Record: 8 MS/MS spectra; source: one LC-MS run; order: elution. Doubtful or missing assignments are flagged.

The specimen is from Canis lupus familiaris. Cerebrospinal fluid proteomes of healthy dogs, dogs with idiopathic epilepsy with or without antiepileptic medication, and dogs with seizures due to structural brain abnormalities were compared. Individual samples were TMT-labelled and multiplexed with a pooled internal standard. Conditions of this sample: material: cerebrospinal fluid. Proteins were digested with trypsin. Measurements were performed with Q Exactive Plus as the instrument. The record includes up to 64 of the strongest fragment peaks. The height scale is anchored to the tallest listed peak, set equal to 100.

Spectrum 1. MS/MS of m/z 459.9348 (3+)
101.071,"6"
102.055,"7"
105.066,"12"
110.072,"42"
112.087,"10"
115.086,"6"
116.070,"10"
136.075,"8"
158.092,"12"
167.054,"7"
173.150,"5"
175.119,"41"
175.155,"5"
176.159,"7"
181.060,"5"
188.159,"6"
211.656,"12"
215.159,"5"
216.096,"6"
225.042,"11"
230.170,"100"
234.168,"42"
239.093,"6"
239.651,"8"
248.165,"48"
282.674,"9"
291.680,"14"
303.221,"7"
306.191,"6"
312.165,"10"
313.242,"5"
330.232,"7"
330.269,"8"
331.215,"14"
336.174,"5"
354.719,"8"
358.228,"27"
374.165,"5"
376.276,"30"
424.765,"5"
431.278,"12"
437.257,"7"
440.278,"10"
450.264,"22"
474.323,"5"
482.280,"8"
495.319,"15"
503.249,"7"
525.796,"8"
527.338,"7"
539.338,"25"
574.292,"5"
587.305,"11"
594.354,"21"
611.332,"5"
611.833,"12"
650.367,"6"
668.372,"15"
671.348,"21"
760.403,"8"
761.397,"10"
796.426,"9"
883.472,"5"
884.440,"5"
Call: K(+229.16)HSQEYK(+229.16)
Conf.: 45%
Other candidates: (+229.16)-KHSQEYK(+229.16), 20%; something unlisted, 35%
These differ only in where the modification sits.
Assignments (best match):
101.071,"6" = imm(Q)
102.055,"7" = imm(E)
105.066,"12" = unassigned
110.072,"42" = imm(H)
112.087,"10" = unassigned
115.086,"6" = unassigned
116.070,"10" = unassigned
136.075,"8" = imm(Y)
158.092,"12" = unassigned
167.054,"7" = unassigned
173.150,"5" = unassigned
175.119,"41" = unassigned
175.155,"5" = unassigned
176.159,"7" = unassigned
181.060,"5" = unassigned
188.159,"6" = unassigned
211.656,"12" = unassigned
215.159,"5" = unassigned
216.096,"6" = unassigned
225.042,"11" = unassigned
230.170,"100" = cleaved tag
234.168,"42" = unassigned
239.093,"6" = unassigned
239.651,"8" = b2-NH3^2+
248.165,"48" = b2^2+
282.674,"9" = b3-H2O^2+
291.680,"14" = b3^2+
303.221,"7" = unassigned
306.191,"6" = unassigned
312.165,"10" = unassigned
313.242,"5" = unassigned
330.232,"7" = unassigned
330.269,"8" = a1
331.215,"14" = unassigned
336.174,"5" = unassigned
354.719,"8" = unassigned
358.228,"27" = unassigned
374.165,"5" = unassigned
376.276,"30" = y1
424.765,"5" = unassigned
431.278,"12" = unassigned
437.257,"7" = unassigned
440.278,"10" = unassigned
450.264,"22" = unassigned
474.323,"5" = unassigned
482.280,"8" = unassigned
495.319,"15" = b2
503.249,"7" = unassigned
525.796,"8" = unassigned
527.338,"7" = unassigned
539.338,"25" = y2
574.292,"5" = unassigned
587.305,"11" = unassigned
594.354,"21" = unassigned
611.332,"5" = unassigned
611.833,"12" = unassigned
650.367,"6" = y3-H2O
668.372,"15" = y3
671.348,"21" = unassigned
760.403,"8" = unassigned
761.397,"10" = unassigned
796.426,"9" = y4
883.472,"5" = y5
884.440,"5" = unassigned

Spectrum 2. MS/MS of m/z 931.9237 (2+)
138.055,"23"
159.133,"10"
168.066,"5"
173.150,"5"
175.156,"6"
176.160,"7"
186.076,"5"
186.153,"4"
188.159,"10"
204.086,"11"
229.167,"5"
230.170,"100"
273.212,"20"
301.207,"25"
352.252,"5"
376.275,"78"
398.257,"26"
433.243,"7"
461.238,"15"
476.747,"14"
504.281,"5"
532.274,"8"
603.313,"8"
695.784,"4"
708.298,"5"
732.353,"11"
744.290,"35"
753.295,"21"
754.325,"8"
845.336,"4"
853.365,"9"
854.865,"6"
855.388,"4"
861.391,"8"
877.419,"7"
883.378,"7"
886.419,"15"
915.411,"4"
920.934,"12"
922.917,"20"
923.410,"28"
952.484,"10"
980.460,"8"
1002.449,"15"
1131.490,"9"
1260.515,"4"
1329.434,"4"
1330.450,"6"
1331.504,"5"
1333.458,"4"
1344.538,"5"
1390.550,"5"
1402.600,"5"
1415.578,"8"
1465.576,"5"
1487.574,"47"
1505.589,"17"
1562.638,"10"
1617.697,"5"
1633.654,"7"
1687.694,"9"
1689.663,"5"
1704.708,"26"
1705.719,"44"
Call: (+229.16)-AC(+57.02)AAEESGANC(+57.02)DK(+229.16) plus a sodium ion in place of a proton (+21.982 Da), site not determined
Conf.: 90%
From protein: Albumin (ALB, P49822)
Assignments:
138.055,"23" = unassigned
159.133,"10" = unassigned
168.066,"5" = unassigned
173.150,"5" = unassigned
175.156,"6" = unassigned
176.160,"7" = unassigned
186.076,"5" = unassigned
186.153,"4" = unassigned
188.159,"10" = unassigned
204.086,"11" = unassigned
229.167,"5" = unassigned
230.170,"100" = cleaved tag
273.212,"20" = a1
301.207,"25" = b1
352.252,"5" = unassigned
376.275,"78" = y1
398.257,"26" = unassigned
433.243,"7" = a2
461.238,"15" = b2
476.747,"14" = unassigned
504.281,"5" = a3
532.274,"8" = b3
603.313,"8" = b4
695.784,"4" = unassigned
708.298,"5" = unassigned
732.353,"11" = b5
744.290,"35" = unassigned
753.295,"21" = unassigned
754.325,"8" = unassigned
845.336,"4" = unassigned
853.365,"9" = unassigned
854.865,"6" = unassigned
855.388,"4" = a6
861.391,"8" = unassigned
877.419,"7" = unassigned
883.378,"7" = b6
886.419,"15" = unassigned
915.411,"4" = unassigned
920.934,"12" = unassigned
922.917,"20" = precursor-H2O^2+
923.410,"28" = precursor-NH3^2+
952.484,"10" = unassigned
980.460,"8" = y7
1002.449,"15" = unassigned
1131.490,"9" = y8
1260.515,"4" = unassigned
1329.434,"4" = unassigned
1330.450,"6" = unassigned
1331.504,"5" = unassigned
1333.458,"4" = unassigned
1344.538,"5" = unassigned
1390.550,"5" = unassigned
1402.600,"5" = y11
1415.578,"8" = unassigned
1465.576,"5" = unassigned
1487.574,"47" = b12
1505.589,"17" = unassigned
1562.638,"10" = y12
1617.697,"5" = unassigned
1633.654,"7" = unassigned
1687.694,"9" = unassigned
1689.663,"5" = unassigned
1704.708,"26" = unassigned
1705.719,"44" = unassigned

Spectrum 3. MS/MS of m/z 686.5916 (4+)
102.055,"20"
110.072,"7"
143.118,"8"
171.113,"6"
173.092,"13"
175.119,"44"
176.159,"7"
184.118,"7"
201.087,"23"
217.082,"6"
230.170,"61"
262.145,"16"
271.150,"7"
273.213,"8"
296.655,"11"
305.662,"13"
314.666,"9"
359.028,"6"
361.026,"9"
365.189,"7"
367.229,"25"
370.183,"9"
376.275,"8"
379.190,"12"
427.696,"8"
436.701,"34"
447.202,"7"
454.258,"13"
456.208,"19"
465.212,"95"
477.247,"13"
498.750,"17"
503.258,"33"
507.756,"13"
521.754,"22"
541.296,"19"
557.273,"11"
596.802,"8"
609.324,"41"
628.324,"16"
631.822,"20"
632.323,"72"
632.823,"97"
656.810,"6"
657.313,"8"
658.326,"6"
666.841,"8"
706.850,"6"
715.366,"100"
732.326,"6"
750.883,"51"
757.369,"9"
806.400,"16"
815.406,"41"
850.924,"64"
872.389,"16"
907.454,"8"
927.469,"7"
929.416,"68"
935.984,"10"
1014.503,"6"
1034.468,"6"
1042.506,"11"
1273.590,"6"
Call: (+229.16)-HSSSEDGLAEAPDK(+229.16)QNDQAER at M+1
Conf.: 99%
Calculated mass: 2741.3258 Da
Intensity explained: 77%
Bonds covered: 16 of 20
From protein: Chromogranin-A (CHGA, A0A8I3PJT2)
Order not shown by the fragments: K14-Q15, N16-D17, Q18-E20
Assignments:
102.055,"20" = imm(E)
110.072,"7" = imm(H)
143.118,"8" = GL-CO internal
171.113,"6" = GL internal
173.092,"13" = AE-CO internal
175.119,"44" = y1
176.159,"7" = unassigned
184.118,"7" = b1^2+
201.087,"23" = AE internal
217.082,"6" = SE internal
230.170,"61" = cleaved tag
262.145,"16" = b3-H2O^2+
271.150,"7" = b3^2+
273.213,"8" = unassigned
296.655,"11" = unassigned
305.662,"13" = b4-H2O^2+
314.666,"9" = b4^2+
359.028,"6" = unassigned
361.026,"9" = unassigned
365.189,"7" = unassigned
367.229,"25" = b1
370.183,"9" = b5-H2O^2+
376.275,"8" = unassigned
379.190,"12" = b5^2+
427.696,"8" = b6-H2O^2+
436.701,"34" = b6^2+
447.202,"7" = unassigned
454.258,"13" = b2
456.208,"19" = b7-H2O^2+
465.212,"95" = b7^2+
477.247,"13" = y10^3+
498.750,"17" = unassigned
503.258,"33" = y4
507.756,"13" = unassigned
521.754,"22" = b8^2+
541.296,"19" = b3
557.273,"11" = b9^2+
596.802,"8" = unassigned
609.324,"41" = y8^2+
628.324,"16" = b4
631.822,"20" = unassigned
632.323,"72" = unassigned
632.823,"97" = unassigned
656.810,"6" = unassigned
657.313,"8" = b11^2+
658.326,"6" = y9-NH3^2+
666.841,"8" = y9^2+
706.850,"6" = y10-NH3^2+
715.366,"100" = y10^2+
732.326,"6" = y6
750.883,"51" = y11^2+
757.369,"9" = b5
806.400,"16" = y12-H2O^2+
815.406,"41" = y12^2+
850.924,"64" = y13^2+
872.389,"16" = b6
907.454,"8" = unassigned
927.469,"7" = y15-NH3^2+
929.416,"68" = b7
935.984,"10" = y15^2+
1014.503,"6" = a8
1034.468,"6" = unassigned
1042.506,"11" = b8
1273.590,"6" = unassigned

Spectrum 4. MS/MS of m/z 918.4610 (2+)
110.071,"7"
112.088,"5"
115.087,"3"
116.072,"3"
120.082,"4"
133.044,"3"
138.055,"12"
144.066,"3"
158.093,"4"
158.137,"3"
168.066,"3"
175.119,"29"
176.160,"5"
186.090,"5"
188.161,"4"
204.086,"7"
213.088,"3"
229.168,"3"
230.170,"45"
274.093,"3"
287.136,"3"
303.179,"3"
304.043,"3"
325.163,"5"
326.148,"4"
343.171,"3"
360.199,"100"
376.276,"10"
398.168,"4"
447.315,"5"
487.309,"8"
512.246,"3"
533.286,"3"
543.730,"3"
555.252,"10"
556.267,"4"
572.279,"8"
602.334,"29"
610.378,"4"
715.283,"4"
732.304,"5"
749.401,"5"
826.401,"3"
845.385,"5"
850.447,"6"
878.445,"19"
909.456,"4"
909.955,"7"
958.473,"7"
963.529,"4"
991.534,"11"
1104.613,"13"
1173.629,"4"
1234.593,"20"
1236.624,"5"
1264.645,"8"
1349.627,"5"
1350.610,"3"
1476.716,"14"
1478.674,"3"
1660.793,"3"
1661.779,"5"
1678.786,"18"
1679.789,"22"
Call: (+229.16)-KEDFELLC(+57.02)PDGQR
Conf.: 65%
Other candidates: K(+229.16)EDFELLC(+57.02)PDGQR, 30%
These differ only in where the modification sits.
From protein: Serotransferrin (INHCA, A0A8C0TKF4)
Assignments (best match):
110.071,"7" = unassigned
112.088,"5" = imm(R-NH3)
115.087,"3" = unassigned
116.072,"3" = unassigned
120.082,"4" = imm(F)
133.044,"3" = imm(C(cam))
138.055,"12" = unassigned
144.066,"3" = unassigned
158.093,"4" = y1-NH3
158.137,"3" = unassigned
168.066,"3" = unassigned
175.119,"29" = y1
176.160,"5" = unassigned
186.090,"5" = unassigned
188.161,"4" = unassigned
204.086,"7" = unassigned
213.088,"3" = PD internal
229.168,"3" = unassigned
230.170,"45" = cleaved tag
274.093,"3" = unassigned
287.136,"3" = unassigned
303.179,"3" = y2
304.043,"3" = unassigned
325.163,"5" = unassigned
326.148,"4" = unassigned
343.171,"3" = y3-NH3
360.199,"100" = y3
376.276,"10" = unassigned
398.168,"4" = PDGQ internal
447.315,"5" = unassigned
487.309,"8" = b2
512.246,"3" = unassigned
533.286,"3" = unassigned
543.730,"3" = unassigned
555.252,"10" = y5-NH3
556.267,"4" = unassigned
572.279,"8" = y5
602.334,"29" = b3
610.378,"4" = unassigned
715.283,"4" = y6-NH3
732.304,"5" = y6
749.401,"5" = b4
826.401,"3" = unassigned
845.385,"5" = y7
850.447,"6" = a5
878.445,"19" = b5
909.456,"4" = precursor-H2O^2+
909.955,"7" = precursor-NH3^2+
958.473,"7" = y8
963.529,"4" = a6
991.534,"11" = b6
1104.613,"13" = b7
1173.629,"4" = unassigned
1234.593,"20" = y10
1236.624,"5" = unassigned
1264.645,"8" = b8
1349.627,"5" = y11
1350.610,"3" = unassigned
1476.716,"14" = b10
1478.674,"3" = y12
1660.793,"3" = unassigned
1661.779,"5" = b12
1678.786,"18" = unassigned
1679.789,"22" = unassigned

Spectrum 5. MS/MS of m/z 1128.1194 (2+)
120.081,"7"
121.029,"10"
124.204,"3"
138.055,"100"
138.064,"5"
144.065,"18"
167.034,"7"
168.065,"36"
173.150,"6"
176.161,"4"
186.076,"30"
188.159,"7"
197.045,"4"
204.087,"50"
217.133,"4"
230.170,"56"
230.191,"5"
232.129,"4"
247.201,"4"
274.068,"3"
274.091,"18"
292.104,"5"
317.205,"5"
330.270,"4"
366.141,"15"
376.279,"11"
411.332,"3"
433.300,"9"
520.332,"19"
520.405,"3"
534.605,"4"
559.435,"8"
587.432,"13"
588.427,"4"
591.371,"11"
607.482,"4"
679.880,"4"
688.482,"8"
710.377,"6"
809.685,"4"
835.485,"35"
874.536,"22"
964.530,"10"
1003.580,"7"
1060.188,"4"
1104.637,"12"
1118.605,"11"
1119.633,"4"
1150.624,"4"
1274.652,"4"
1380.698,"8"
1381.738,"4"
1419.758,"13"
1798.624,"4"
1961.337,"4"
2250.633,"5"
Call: (+229.16)-K(+229.16)TADETWEPFASGK(+229.16) at M+1
Conf.: 99%
Calculated mass: 2253.2250 Da
Intensity explained: 40%
Bonds covered: 11 of 13
From protein: Transthyretin (TTR, A0A8C0YWX6)
Order not shown by the fragments: A3-D4, P9-F10
Assignments:
120.081,"7" = imm(F)
121.029,"10" = unassigned
124.204,"3" = unassigned
138.055,"100" = unassigned
138.064,"5" = unassigned
144.065,"18" = unassigned
167.034,"7" = unassigned
168.065,"36" = unassigned
173.150,"6" = unassigned
176.161,"4" = unassigned
186.076,"30" = unassigned
188.159,"7" = unassigned
197.045,"4" = unassigned
204.087,"50" = unassigned
217.133,"4" = unassigned
230.170,"56" = cleaved tag
230.191,"5" = unassigned
232.129,"4" = unassigned
247.201,"4" = unassigned
274.068,"3" = unassigned
274.091,"18" = unassigned
292.104,"5" = unassigned
317.205,"5" = unassigned
330.270,"4" = unassigned
366.141,"15" = unassigned
376.279,"11" = y1
411.332,"3" = unassigned
433.300,"9" = y2
520.332,"19" = y3
520.405,"3" = unassigned
534.605,"4" = unassigned
559.435,"8" = a1
587.432,"13" = b1
588.427,"4" = unassigned
591.371,"11" = y4
607.482,"4" = unassigned
679.880,"4" = unassigned
688.482,"8" = b2
710.377,"6" = b8^2+
809.685,"4" = unassigned
835.485,"35" = y6
874.536,"22" = b4
964.530,"10" = y7
1003.580,"7" = b5
1060.188,"4" = unassigned
1104.637,"12" = b6
1118.605,"11" = precursor-H2O^2+
1119.633,"4" = unassigned
1150.624,"4" = y8
1274.652,"4" = unassigned
1380.698,"8" = y10
1381.738,"4" = unassigned
1419.758,"13" = b8
1798.624,"4" = unassigned
1961.337,"4" = unassigned
2250.633,"5" = unassigned

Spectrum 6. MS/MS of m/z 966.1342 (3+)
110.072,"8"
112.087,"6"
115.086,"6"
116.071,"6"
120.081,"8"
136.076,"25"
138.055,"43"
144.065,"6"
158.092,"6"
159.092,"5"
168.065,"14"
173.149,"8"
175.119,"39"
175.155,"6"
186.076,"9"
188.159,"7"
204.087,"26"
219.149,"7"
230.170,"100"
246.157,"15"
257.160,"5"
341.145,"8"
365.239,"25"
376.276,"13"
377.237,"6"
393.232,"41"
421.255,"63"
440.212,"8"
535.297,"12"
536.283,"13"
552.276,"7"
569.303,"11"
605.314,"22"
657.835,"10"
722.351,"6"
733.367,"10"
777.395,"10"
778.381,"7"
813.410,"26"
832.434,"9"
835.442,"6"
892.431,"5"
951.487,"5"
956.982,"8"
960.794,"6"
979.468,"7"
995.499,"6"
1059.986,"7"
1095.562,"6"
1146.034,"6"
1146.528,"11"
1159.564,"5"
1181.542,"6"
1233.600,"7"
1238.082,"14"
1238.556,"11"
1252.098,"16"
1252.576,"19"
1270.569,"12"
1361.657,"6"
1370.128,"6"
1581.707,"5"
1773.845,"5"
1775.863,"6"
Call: (+229.16)-YPDQVYYRPVDQYSNQ(+0.98)NNFVR at M+1
Conf.: 85%
Other candidates: something unlisted, 15%
Calculated mass: 2894.3827 Da
Intensity explained: 62%
Bonds covered: 13 of 20
Order not shown by the fragments: P2-D3, Y7-R8, P9-D11, Q12-Y13, Q16-N17, F19-V20
Assignments:
110.072,"8" = unassigned
112.087,"6" = imm(R-NH3)
115.086,"6" = unassigned
116.071,"6" = unassigned
120.081,"8" = imm(F)
136.076,"25" = imm(Y)
138.055,"43" = unassigned
144.065,"6" = unassigned
158.092,"6" = y1-NH3
159.092,"5" = unassigned
168.065,"14" = unassigned
173.149,"8" = unassigned
175.119,"39" = y1
175.155,"6" = unassigned
186.076,"9" = unassigned
188.159,"7" = unassigned
204.087,"26" = unassigned
219.149,"7" = unassigned
230.170,"100" = cleaved tag
246.157,"15" = unassigned
257.160,"5" = y2-NH3
341.145,"8" = PDQ internal
365.239,"25" = a1
376.276,"13" = unassigned
377.237,"6" = unassigned
393.232,"41" = b1
421.255,"63" = y3
440.212,"8" = PDQV internal
535.297,"12" = y4
536.283,"13" = unassigned
552.276,"7" = unassigned
569.303,"11" = unassigned
605.314,"22" = b3
657.835,"10" = b8^2+
722.351,"6" = unassigned
733.367,"10" = b4
777.395,"10" = unassigned
778.381,"7" = y6
813.410,"26" = b11^2+
832.434,"9" = b5
835.442,"6" = unassigned
892.431,"5" = y7
951.487,"5" = unassigned
956.982,"8" = unassigned
960.794,"6" = unassigned
979.468,"7" = y8
995.499,"6" = b6
1059.986,"7" = unassigned
1095.562,"6" = unassigned
1146.034,"6" = y18^2+
1146.528,"11" = y18^2+ M+1
1159.564,"5" = unassigned
1181.542,"6" = unassigned
1233.600,"7" = unassigned
1238.082,"14" = b18^2+
1238.556,"11" = unassigned
1252.098,"16" = y20^2+
1252.576,"19" = y10-H2O
1270.569,"12" = y10
1361.657,"6" = unassigned
1370.128,"6" = unassigned
1581.707,"5" = y13
1773.845,"5" = unassigned
1775.863,"6" = unassigned

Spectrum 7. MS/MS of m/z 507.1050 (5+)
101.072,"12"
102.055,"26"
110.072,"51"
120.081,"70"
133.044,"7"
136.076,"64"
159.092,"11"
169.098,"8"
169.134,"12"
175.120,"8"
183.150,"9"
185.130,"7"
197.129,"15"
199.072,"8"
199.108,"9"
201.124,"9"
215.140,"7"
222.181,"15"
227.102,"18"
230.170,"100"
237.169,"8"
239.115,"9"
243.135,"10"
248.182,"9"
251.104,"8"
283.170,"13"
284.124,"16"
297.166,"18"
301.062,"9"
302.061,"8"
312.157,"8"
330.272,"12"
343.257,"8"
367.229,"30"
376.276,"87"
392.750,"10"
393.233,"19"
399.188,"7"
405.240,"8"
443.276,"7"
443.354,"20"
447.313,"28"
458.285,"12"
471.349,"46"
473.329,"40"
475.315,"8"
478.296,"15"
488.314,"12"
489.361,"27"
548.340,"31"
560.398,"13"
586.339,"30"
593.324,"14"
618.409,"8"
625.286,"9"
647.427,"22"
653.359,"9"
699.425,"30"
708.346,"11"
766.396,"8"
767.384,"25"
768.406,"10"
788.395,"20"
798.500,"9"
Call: K(+229.16)IPVDSPELEVPLTHSIAK(+229.16)
Conf.: 90%
Calculated mass: 2530.4776 Da
Intensity explained: 39%
Bonds covered: 8 of 18
Order not shown by the fragments: K1-I2, P3-V11, P12-L13
Assignments:
101.072,"12" = unassigned
102.055,"26" = imm(E)
110.072,"51" = imm(H)
120.081,"70" = unassigned
133.044,"7" = unassigned
136.076,"64" = unassigned
159.092,"11" = unassigned
169.098,"8" = unassigned
169.134,"12" = unassigned
175.120,"8" = unassigned
183.150,"9" = unassigned
185.130,"7" = unassigned
197.129,"15" = unassigned
199.072,"8" = unassigned
199.108,"9" = unassigned
201.124,"9" = unassigned
215.140,"7" = unassigned
222.181,"15" = unassigned
227.102,"18" = unassigned
230.170,"100" = cleaved tag
237.169,"8" = unassigned
239.115,"9" = unassigned
243.135,"10" = unassigned
248.182,"9" = unassigned
251.104,"8" = unassigned
283.170,"13" = unassigned
284.124,"16" = unassigned
297.166,"18" = unassigned
301.062,"9" = unassigned
302.061,"8" = unassigned
312.157,"8" = PVD internal
330.272,"12" = a1
343.257,"8" = unassigned
367.229,"30" = unassigned
376.276,"87" = y1
392.750,"10" = y5^2+
393.233,"19" = unassigned
399.188,"7" = PVDS internal
405.240,"8" = unassigned
443.276,"7" = y6^2+
443.354,"20" = a2
447.313,"28" = y2
458.285,"12" = unassigned
471.349,"46" = b2
473.329,"40" = unassigned
475.315,"8" = unassigned
478.296,"15" = unassigned
488.314,"12" = unassigned
489.361,"27" = unassigned
548.340,"31" = y8^2+
560.398,"13" = y3
586.339,"30" = unassigned
593.324,"14" = unassigned
618.409,"8" = unassigned
625.286,"9" = PVDSPE internal
647.427,"22" = y4
653.359,"9" = unassigned
699.425,"30" = unassigned
708.346,"11" = unassigned
766.396,"8" = unassigned
767.384,"25" = unassigned
768.406,"10" = unassigned
788.395,"20" = unassigned
798.500,"9" = unassigned

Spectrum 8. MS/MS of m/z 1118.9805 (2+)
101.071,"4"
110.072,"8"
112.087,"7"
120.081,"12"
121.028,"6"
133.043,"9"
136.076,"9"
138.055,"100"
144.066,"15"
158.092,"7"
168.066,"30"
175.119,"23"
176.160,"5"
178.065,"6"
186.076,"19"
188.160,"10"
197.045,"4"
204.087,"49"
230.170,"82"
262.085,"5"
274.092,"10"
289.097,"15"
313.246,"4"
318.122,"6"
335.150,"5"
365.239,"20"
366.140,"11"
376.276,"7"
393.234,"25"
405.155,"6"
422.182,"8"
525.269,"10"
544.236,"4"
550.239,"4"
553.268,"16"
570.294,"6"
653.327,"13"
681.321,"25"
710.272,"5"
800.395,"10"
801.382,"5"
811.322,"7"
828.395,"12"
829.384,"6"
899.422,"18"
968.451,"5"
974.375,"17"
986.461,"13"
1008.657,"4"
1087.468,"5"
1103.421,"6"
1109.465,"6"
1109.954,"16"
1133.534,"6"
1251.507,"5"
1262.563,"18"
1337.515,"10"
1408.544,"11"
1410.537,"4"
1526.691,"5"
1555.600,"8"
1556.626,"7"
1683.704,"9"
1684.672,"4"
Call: (+229.16)-YC(+57.02)QFASFEYTC(+57.02)QSC(+57.02)R at M+1
Conf.: 99%
Calculated mass: 2234.9386 Da
Intensity explained: 60%
Bonds covered: 14 of 14
Order not shown by the fragments: none
Assignments:
101.071,"4" = imm(Q)
110.072,"8" = unassigned
112.087,"7" = imm(R-NH3)
120.081,"12" = imm(F)
121.028,"6" = unassigned
133.043,"9" = imm(C(cam))
136.076,"9" = imm(Y)
138.055,"100" = unassigned
144.066,"15" = unassigned
158.092,"7" = y1-NH3
168.066,"30" = unassigned
175.119,"23" = y1
176.160,"5" = unassigned
178.065,"6" = unassigned
186.076,"19" = unassigned
188.160,"10" = unassigned
197.045,"4" = unassigned
204.087,"49" = unassigned
230.170,"82" = cleaved tag
262.085,"5" = TC(+57.02) internal
274.092,"10" = unassigned
289.097,"15" = C(+57.02)Q internal
313.246,"4" = unassigned
318.122,"6" = y2-NH3
335.150,"5" = y2
365.239,"20" = a1
366.140,"11" = unassigned
376.276,"7" = unassigned
393.234,"25" = b1
405.155,"6" = y3-NH3
422.182,"8" = y3
525.269,"10" = a2
544.236,"4" = unassigned
550.239,"4" = y4
553.268,"16" = b2
570.294,"6" = unassigned
653.327,"13" = a3
681.321,"25" = b3
710.272,"5" = y5
800.395,"10" = a4
801.382,"5" = unassigned
811.322,"7" = y6
828.395,"12" = b4
829.384,"6" = unassigned
899.422,"18" = b5
968.451,"5" = b6-H2O
974.375,"17" = y7
986.461,"13" = b6
1008.657,"4" = unassigned
1087.468,"5" = unassigned
1103.421,"6" = y8
1109.465,"6" = precursor-H2O^2+
1109.954,"16" = precursor-NH3^2+
1133.534,"6" = b7
1251.507,"5" = unassigned
1262.563,"18" = b8
1337.515,"10" = y10
1408.544,"11" = y11
1410.537,"4" = unassigned
1526.691,"5" = b10
1555.600,"8" = y12
1556.626,"7" = unassigned
1683.704,"9" = y13
1684.672,"4" = unassigned